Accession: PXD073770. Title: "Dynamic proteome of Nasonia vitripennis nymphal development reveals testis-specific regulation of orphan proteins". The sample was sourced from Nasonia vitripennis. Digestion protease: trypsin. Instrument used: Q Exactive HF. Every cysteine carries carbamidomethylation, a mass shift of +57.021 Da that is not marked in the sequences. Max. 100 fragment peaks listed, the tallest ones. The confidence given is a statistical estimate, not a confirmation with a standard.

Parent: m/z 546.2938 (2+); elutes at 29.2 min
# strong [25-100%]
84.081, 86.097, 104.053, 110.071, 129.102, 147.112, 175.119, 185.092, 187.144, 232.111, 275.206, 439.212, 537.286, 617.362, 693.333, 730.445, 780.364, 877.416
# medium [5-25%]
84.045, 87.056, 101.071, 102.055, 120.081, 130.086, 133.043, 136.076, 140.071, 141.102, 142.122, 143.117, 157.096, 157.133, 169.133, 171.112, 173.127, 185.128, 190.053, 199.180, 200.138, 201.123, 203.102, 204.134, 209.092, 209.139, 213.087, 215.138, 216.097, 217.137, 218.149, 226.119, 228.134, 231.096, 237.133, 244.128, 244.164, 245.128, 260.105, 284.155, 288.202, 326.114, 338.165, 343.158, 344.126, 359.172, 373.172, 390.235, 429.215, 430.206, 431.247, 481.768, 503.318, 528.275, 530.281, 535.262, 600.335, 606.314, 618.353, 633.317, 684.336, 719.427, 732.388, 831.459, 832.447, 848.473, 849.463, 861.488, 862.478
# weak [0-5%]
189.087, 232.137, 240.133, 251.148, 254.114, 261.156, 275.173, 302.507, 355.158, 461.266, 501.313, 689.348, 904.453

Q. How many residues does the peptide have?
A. Number of residues: 9.

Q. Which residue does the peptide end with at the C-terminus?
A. Lysine (K).

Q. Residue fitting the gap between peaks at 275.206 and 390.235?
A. Subtraction gives 115.029, which matches the residue mass of aspartate (D) (115.027).

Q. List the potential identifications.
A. ETMLNLDKK
Conf.: 99%

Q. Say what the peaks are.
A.
* 84.045 = imm(E-H2O)
* 84.081 = imm(K-NH3)
* 86.097 = imm(L/I)
* 87.056 = imm(N)
* 102.055 = a1
* 104.053 = imm(M)
* 129.102 = y1-H2O
* 130.086 = y1-NH3
* 147.112 = y1
* 203.102 = a2
* 213.087 = b2-H2O
* 231.096 = b2
* 275.206 = y2
* 343.158 = internal-NLD
* 344.126 = b3-H2O
* 359.172 = internal-MLN
* 390.235 = y3
* 431.247 = y7++
* 481.768 = y8++
* 503.318 = y4
* 537.286 = parent-H2O++
* 600.335 = y5-NH3
* 617.362 = y5
* 684.336 = b6-H2O
* 730.445 = y6
* 861.488 = y7
Likely co-fragmented peptide: LTPSSASLCR (2+, m/z 546.28): y1 175.119, b2 215.138, y4 535.262, y6 693.333, y7 780.364, y8 877.416